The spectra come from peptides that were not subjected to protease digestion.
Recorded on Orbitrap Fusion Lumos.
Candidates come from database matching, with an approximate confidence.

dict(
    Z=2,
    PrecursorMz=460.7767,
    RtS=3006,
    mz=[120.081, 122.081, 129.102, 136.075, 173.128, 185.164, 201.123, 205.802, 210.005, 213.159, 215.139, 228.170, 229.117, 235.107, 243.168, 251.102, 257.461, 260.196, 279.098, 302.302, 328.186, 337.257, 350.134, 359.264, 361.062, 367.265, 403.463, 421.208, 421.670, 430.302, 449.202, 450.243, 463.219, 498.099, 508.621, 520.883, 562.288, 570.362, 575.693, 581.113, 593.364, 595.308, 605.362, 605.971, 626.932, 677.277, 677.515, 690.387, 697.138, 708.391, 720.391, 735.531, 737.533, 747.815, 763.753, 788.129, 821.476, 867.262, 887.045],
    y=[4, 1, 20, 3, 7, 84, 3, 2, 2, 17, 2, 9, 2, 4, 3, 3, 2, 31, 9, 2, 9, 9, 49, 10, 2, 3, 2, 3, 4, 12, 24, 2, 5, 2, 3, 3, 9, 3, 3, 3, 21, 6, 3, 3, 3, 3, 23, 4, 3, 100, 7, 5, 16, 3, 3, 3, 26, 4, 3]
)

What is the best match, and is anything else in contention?
1) VIDYAVKI	near certain, 99%

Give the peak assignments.
mz,ion
708.391,y(6)
185.164,a(2)
350.134,int. DYA
260.196,y(2)
821.476,y(7)
449.202,int. DYAV
593.364,y(5)
213.159,b(2)
430.302,y(4)
359.264,y(3)
228.170,int. VK
328.186,b(3)
279.098,int. DY
562.288,b(5)
463.219,int. IDYA
690.387,y(6)-18
235.107,int. YA
136.075,immonium Y
251.102,int. DY-28
201.123,int. ID-28
243.168,y(2)-17
229.117,int. ID

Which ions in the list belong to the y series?
y2, y3, y4, y5, y6 and y7.

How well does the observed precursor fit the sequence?
Using the theoretical m/z of 460.7762, one obtains an error of +1.1 ppm.